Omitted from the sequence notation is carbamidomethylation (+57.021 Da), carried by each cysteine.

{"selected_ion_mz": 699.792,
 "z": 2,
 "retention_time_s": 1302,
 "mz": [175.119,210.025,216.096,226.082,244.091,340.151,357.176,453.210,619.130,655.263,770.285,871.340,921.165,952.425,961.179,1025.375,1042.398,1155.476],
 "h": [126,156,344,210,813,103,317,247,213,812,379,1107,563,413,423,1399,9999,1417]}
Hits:
#1 NEIGNTDSDYDR, probability 99%
Modifications: none
Elemental formula: C55H83N17O26
Theoretical neutral mass: 1397.5695 Da
Matched intensity: 91%
From protein: Chaperonin GroEL (groEL, A0AAI8ZJ92)
Neutral mass: 1397.569 Da
Annotated peaks: 1042.40 y(9), 1155.48 y(10), 1025.38 y(9)-NH3, 871.34 y(7), 244.09 b(2), 655.26 y(5), 770.29 y(6), 216.10 a(2), 357.18 b(3), 453.21 y(3), 226.08 b(2)-H2O, 175.12 y(1), 340.15 b(3)-NH3

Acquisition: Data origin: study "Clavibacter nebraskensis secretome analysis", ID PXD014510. Derived from Clavibacter nebraskensis NCPPB 2581. Secretomes of a highly aggressive and a weakly aggressive Clavibacter nebraskensis strain were compared after growth in host (corn) and non-host (tomato) xylem sap. The design crosses two strains with two xylem sap media, with biological replicates, analysed by bottom-up proteomics. Sample conditions: material: bacterial secretome; strain: DOAB232 (weakly aggressive); medium: tomato xylem sap (non-host). Cleavage enzyme: trypsin. Mass spectrometer used: Q Exactive.